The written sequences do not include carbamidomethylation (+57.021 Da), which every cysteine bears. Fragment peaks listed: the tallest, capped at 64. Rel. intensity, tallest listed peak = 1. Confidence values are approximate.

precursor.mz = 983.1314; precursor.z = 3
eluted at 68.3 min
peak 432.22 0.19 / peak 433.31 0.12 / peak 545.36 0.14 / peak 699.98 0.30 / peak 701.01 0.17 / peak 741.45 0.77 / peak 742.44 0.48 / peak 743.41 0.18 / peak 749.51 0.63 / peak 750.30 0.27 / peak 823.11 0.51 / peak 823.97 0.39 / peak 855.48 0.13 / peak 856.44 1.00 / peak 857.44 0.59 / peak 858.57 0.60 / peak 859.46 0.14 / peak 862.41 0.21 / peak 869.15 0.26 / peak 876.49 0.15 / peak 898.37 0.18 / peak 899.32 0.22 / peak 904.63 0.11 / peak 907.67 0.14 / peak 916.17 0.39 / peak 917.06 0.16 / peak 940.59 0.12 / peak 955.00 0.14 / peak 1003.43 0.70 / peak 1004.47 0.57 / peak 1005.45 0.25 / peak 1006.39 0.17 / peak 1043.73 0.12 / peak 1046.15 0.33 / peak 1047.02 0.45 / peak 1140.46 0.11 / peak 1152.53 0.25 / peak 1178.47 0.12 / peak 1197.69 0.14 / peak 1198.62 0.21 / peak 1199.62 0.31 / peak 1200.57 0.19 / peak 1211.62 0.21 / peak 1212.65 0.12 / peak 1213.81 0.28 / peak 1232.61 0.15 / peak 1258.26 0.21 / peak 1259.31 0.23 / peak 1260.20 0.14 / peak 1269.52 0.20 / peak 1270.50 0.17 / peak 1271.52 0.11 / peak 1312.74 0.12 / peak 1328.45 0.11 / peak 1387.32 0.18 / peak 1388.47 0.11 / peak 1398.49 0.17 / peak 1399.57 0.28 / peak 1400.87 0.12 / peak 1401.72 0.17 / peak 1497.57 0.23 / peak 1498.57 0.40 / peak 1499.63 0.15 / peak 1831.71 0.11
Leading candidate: TVGM(ox)VAGDEETYEVFADLFDPVIQER via the M+1 peak (prob. 85%)
Mods: oxidation on M4
Bond coverage: 12 of 25
Taxon: Homo sapiens
Residues whose order the peaks leave open: T1-E9, E10-Y12, P21-V22, Q24-R26
Peak labels:
432.22: y3
545.36: y4
699.98: b13 2+
741.45: y6
742.44: y6 M+1
749.51: b14 2+
823.11: b15 2+
856.44: y7
857.44: y7 M+1
858.57: b16 2+
876.49: b9
916.17: b17 2+
1003.43: y8
1004.47: y8 M+1
1046.15: b19 2+
1258.26: b23 2+
1269.52: b12
1270.50: b12 M+1
1398.49: b13
1497.57: b14

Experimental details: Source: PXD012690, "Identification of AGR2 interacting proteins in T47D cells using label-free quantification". The material is from Homo sapiens. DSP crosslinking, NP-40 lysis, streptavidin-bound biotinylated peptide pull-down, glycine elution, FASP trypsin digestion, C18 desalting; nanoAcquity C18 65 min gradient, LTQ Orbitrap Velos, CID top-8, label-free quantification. Peptides were produced with trypsin as the protease. Acquisition details: instrument LTQ Orbitrap Velos, fragmentation CID. Expect fragment mass errors of up to 0.5 m/z.